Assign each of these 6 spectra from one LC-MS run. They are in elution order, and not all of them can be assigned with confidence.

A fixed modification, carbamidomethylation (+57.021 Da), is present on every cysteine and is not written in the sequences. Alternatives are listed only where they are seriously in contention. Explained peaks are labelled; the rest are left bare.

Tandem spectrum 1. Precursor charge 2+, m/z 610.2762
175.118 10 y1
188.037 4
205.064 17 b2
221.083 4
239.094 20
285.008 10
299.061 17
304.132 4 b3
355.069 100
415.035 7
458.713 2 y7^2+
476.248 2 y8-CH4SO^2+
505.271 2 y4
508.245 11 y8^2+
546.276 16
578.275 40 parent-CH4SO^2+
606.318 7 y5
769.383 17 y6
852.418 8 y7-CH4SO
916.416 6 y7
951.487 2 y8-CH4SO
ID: GM[Oxidation]VM[Oxidation]YTSKDR (confidence 99%)
Molecular formula: C49H82N14O18S2

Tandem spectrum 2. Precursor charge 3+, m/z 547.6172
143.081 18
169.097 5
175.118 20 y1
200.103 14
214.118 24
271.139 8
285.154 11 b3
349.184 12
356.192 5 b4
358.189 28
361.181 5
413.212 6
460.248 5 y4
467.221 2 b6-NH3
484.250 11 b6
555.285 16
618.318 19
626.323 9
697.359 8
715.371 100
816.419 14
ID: GNLAAGGRGVAQELDGR (confidence 80%); alternatively something unlisted (confidence 20%)

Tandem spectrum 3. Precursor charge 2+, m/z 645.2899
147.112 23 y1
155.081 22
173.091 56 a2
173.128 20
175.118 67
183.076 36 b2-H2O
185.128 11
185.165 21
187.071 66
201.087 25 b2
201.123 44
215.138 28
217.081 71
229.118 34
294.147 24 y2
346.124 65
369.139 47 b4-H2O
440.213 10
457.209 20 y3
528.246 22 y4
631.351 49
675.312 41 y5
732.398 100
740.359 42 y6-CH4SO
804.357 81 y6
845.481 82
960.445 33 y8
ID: EAEGVEFAYM[Oxidation]K (confidence 99%)
Molecular formula: C57H84N12O20S
Likely interfering peptide: SEEVLTGASQLR (2+), giving y1 175.12, b2 217.08, b3 346.12, y6 631.35, y7 732.40, y8 845.48

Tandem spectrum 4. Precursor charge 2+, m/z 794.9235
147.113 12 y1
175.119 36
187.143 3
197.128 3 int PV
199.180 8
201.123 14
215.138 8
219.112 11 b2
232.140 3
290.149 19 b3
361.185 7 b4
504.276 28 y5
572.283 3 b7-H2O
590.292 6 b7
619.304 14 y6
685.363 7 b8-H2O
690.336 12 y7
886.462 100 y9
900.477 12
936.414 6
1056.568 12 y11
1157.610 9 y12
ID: AFAAATGIPVADTQAGK (confidence 99%)
Molecular formula: C70H113N19O23

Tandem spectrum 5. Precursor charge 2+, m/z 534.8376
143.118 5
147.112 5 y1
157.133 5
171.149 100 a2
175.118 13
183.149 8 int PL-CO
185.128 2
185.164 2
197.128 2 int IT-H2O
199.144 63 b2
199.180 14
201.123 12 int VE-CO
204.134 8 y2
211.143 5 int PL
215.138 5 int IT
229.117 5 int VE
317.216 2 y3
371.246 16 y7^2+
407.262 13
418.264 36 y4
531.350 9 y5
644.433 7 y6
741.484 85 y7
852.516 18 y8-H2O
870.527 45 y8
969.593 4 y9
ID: VVEPLITLGK (confidence 50%); alternatively VVEPIITLGK (confidence 50%)
The sequence fits with Ile and with Leu.

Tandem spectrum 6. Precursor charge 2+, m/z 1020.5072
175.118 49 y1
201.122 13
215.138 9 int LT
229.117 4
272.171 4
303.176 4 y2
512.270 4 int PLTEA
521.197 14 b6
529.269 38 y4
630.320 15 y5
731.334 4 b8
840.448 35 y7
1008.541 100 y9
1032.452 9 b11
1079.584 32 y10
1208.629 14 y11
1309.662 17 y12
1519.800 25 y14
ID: SGGGFDPLTEAPAPITPEQR (confidence 99%)
Molecular formula: C89H138N24O31

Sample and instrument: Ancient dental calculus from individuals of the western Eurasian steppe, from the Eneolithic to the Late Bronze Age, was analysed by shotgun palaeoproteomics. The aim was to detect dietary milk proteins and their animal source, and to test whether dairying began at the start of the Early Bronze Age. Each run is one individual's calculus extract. Sample conditions: organism: Homo sapiens; material: dental calculus (ancient). Proteins were cut into peptides with trypsin. The mass spectrometer used for acquisition was Q Exactive HF.